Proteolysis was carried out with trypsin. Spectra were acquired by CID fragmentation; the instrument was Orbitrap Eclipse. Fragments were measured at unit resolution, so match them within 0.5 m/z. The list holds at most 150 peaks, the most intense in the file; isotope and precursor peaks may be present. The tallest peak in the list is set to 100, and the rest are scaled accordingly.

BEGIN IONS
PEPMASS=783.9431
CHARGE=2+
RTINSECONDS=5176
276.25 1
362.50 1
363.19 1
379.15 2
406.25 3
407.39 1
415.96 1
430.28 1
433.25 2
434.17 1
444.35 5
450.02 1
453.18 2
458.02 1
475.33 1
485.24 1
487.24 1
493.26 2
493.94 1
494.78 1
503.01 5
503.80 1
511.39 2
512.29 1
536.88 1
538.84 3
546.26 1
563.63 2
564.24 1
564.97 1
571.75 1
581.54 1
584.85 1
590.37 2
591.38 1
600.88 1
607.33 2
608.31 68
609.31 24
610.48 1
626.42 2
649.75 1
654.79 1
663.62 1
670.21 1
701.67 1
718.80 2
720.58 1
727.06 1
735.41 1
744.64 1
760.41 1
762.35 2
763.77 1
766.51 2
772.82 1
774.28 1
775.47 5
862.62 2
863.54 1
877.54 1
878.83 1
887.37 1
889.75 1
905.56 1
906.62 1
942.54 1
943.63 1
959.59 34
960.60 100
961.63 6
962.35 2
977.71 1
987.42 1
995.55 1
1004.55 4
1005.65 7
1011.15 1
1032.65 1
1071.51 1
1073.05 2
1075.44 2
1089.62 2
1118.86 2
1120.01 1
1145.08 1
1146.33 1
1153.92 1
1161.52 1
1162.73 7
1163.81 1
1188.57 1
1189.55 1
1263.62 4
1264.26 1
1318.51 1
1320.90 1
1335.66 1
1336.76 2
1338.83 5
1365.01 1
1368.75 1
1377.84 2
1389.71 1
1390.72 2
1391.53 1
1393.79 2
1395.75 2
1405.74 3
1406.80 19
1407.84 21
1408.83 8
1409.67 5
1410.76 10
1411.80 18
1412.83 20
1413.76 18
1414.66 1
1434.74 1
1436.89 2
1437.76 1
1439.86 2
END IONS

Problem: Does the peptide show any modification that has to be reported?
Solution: Yes, specifically a TMTpro tag on the N-terminus.

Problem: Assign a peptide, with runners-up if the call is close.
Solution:
#1 (tmtpro)-TSDPSLVIAFGR (prob. 0.99)

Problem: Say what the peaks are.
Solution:
m/z 406.25: b1
m/z 407.39: b1 isotope
m/z 493.26: b2
m/z 608.31: b3
m/z 609.31: b3 isotope
m/z 959.59: y9
m/z 1004.55: b7

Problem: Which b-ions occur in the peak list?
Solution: b1, b2, b3 and b7.

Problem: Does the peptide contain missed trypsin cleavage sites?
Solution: Count: 0.